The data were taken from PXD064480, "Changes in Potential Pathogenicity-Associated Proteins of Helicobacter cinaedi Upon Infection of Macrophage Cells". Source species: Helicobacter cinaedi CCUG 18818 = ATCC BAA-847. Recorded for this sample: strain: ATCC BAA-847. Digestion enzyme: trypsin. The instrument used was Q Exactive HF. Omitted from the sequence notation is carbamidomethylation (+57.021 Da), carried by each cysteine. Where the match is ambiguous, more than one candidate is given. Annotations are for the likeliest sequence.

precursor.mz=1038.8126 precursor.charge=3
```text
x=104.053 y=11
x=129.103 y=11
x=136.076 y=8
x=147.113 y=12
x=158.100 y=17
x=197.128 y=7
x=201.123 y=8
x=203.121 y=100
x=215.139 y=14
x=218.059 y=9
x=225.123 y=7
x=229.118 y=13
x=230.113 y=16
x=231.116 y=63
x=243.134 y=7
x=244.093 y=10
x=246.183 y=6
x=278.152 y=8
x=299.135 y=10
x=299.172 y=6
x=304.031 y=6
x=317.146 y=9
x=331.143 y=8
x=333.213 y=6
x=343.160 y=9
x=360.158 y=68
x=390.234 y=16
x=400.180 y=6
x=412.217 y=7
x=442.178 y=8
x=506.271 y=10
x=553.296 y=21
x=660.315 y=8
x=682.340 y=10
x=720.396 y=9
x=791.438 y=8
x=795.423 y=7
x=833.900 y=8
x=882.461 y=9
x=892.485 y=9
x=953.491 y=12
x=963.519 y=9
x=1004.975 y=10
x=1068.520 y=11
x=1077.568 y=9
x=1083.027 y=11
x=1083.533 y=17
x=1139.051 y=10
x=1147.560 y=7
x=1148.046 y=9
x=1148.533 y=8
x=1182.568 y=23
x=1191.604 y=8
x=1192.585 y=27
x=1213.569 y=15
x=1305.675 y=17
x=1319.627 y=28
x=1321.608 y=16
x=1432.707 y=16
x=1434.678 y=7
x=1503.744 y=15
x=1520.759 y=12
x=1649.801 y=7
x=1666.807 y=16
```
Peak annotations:
y1+: 147.113
y2+: 246.183
y3+: 333.213
y4+: 390.234
y5+: 553.296
y6+: 682.340
y7+: 795.423
y8+: 882.461
y9+: 953.491
y10+: 1068.520
y11+: 1182.568
y12+: 1319.627
y12++: 660.315
y13+: 1432.707
y14+: 1503.744
y15+: 1666.807
y15++: 833.900
y18++: 1004.975
y20++: 1083.027
y21++: 1147.560
b2+: 231.116
b3+: 360.158
y1-H2O+: 129.103
a2+: 203.121
int SL: 201.123
int EL-CO: 215.139
int GC: 218.059
int EL-H2O: 225.123
int VE: 229.118
int EL: 243.134
int NE: 244.093
int LGC: 331.143
int VNE: 343.160
int EGVN: 400.180
Imm-M: 104.053
Imm-Y: 136.076
y20++ M+1: 1083.533
Candidates, best first:
1. MVELGCMEGVNEVYALHNDASLEYGSVK, probability 99%
Mods: only the fixed ones
Formula: C133H208N34O46S3
Mass error: +0.5 ppm
Cleavages seen: 20 of 27
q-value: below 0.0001